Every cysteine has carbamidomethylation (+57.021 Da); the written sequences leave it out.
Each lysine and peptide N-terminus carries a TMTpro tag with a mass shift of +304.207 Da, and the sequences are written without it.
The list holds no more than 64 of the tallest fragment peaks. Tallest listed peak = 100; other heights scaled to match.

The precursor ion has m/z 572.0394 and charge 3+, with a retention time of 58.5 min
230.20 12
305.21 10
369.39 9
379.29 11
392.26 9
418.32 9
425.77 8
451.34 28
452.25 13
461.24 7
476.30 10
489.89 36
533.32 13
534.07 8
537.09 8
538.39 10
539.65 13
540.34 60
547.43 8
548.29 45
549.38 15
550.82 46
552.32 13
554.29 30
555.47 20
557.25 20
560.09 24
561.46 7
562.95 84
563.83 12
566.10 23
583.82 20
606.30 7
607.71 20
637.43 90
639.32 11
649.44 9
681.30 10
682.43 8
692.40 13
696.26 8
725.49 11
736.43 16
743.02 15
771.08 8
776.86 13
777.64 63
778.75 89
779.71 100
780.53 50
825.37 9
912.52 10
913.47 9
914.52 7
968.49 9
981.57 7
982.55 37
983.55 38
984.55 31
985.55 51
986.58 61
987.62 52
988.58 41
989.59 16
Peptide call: KLQSTPK
P(correct): 0.90
Theoretical neutral mass: 1713.0970 Da
Precursor error: -0.4 ppm
Share of listed intensity explained: 11%
Cleavages seen: 5 of 6
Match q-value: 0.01
Organism: Homo sapiens
Precursor neutral mass: 1713.096 Da
Order not shown by the fragments: K1-L2
Peak annotations:
548.29,y2
451.34,y1
566.10,precursor-H2O 3+
583.82,b5 2+
736.43,y4
549.38,y2 13C
533.32,b4 2+
649.44,y3
425.77,b2 2+

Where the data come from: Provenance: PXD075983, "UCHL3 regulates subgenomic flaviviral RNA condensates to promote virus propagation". The sample derives from Homo sapiens. The study asks which host proteins associate with Zika virus subgenomic flaviviral RNA (sfRNA) during infection. HEK293 cells expressing a BoxB-tagged sfRNA or a control RNA motif together with the BASU biotin ligase were infected with Zika virus or mock-infected, and biotinylated proteins were captured on streptavidin and quantified by isobaric-labelled LC-MS/MS. Recorded for this sample: strain: HEK293; material: streptavidin pulldown of cell lysate; extract: biotinylated proteins (BASU proximity labelling, streptavidin enrichment); mixed conditions: ZIKV sfRNA-BoxB or control RNA motif, Zika virus or mock infection. The proteins had been digested by trypsin. Instrument used: Q Exactive HF. Fragmentation used: CID. Fragments were measured at unit resolution, so match them within 0.5 m/z.